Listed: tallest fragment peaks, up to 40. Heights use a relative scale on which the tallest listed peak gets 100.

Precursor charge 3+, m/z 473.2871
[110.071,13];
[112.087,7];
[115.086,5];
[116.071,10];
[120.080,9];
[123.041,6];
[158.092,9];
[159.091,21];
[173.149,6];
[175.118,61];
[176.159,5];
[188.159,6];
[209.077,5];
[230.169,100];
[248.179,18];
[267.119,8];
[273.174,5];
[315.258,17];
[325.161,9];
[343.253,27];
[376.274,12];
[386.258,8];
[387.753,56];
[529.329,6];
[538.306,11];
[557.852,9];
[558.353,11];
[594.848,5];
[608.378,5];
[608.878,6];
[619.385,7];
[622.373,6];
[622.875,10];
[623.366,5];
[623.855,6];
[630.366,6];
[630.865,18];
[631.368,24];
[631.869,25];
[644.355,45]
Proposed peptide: (tmt)-IWDLK(tmt)ER (prob. 0.98)
Intensity explained: 61%
Cleavages seen: 5 of 6
Measured neutral mass: 1416.839 Da
Order not shown by the fragments: L4-K5
Identified fragments:
175.118 y1
387.753 y4²⁺
538.306 y6²⁺
343.253 b1
529.329 b2
644.355 b3
557.852 b5²⁺
622.373 b6²⁺
158.092 y1-NH3
315.258 a1
112.087 imm(R-NH3)
159.091 imm(W)
230.169 tag ion
558.353 b5²⁺ iso1

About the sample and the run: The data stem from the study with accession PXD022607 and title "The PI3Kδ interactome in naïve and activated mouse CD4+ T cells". Organism: Mus musculus. Experimental condition: material: CD4+ T cell blasts; extract: streptavidin affinity purification; mixed: p110δ-AviTag vs control pull-down, unstimulated vs TCR-stimulated. Peptides were generated by digestion with trypsin. Data were collected with HCD fragmentation on Q Exactive Plus.